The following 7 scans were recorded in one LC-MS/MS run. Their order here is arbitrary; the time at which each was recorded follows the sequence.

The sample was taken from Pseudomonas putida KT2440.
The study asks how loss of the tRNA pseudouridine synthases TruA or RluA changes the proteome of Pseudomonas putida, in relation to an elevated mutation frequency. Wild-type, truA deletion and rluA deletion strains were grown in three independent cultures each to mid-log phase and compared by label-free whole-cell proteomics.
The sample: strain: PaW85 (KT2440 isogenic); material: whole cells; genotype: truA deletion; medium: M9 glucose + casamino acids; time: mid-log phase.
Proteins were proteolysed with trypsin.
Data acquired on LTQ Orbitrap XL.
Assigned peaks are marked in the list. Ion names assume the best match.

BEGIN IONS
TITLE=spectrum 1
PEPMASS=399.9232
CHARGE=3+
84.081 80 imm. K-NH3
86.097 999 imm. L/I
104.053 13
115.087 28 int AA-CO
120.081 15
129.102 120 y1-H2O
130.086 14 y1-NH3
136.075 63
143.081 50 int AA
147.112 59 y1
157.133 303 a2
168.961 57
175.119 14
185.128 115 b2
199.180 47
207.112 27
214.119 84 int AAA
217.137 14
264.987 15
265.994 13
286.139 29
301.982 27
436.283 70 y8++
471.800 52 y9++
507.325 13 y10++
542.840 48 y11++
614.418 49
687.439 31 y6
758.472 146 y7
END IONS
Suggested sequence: IAAAIALKDLAK - 99%
Eluted at 130.3 min

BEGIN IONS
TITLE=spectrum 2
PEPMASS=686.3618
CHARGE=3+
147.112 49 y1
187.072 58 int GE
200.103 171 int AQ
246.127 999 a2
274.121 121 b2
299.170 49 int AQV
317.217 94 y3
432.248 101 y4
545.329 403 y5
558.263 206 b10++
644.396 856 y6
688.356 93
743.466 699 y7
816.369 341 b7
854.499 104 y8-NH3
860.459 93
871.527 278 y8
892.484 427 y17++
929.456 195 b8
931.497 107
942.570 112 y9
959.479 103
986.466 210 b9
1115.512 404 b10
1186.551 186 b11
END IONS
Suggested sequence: C(+57.02)LAERGELGEAQVVLDAVK - 99%
Eluted at 174.3 min

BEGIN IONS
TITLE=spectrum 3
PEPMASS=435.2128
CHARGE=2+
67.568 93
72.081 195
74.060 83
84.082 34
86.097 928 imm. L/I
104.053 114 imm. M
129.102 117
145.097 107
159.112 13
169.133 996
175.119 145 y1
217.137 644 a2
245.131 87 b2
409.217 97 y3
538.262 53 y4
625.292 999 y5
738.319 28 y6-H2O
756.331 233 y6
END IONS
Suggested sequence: LMSESFR - 95%
Eluted at 77.8 min

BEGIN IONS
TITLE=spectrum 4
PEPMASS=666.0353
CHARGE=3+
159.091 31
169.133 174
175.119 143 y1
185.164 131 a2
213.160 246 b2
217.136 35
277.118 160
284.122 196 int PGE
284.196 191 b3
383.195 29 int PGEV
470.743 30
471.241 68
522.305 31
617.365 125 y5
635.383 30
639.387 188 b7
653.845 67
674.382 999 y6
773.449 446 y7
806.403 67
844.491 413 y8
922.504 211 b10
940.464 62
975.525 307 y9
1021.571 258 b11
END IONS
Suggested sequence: VLALGGQPGEVMAVGSELIR - 99%
Eluted at 215.5 min

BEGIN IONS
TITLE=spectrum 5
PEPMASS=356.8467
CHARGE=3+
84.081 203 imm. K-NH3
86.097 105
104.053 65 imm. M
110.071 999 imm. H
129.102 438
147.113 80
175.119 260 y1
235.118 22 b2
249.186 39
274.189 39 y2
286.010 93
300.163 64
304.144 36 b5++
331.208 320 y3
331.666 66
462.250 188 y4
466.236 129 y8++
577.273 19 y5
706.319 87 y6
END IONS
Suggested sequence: HPKEDMGVR - 99%
Eluted at 29.7 min

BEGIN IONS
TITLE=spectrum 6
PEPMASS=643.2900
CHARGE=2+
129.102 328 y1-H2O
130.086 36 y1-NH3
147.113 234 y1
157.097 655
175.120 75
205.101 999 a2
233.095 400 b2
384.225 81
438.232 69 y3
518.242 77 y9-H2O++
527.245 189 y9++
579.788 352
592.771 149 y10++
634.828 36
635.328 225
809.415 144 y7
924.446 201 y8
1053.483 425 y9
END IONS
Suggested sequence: TMEDGAKDYQK - 99%
Eluted at 36.3 min

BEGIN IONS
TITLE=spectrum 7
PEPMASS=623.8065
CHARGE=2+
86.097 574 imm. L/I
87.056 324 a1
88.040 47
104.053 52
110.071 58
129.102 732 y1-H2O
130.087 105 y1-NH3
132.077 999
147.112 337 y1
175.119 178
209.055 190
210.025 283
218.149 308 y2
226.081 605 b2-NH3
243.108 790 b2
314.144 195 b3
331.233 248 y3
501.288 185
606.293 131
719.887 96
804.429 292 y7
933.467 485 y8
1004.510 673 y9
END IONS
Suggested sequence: NQAEC(+57.02)EALLAK - 99%
Eluted at 81.4 min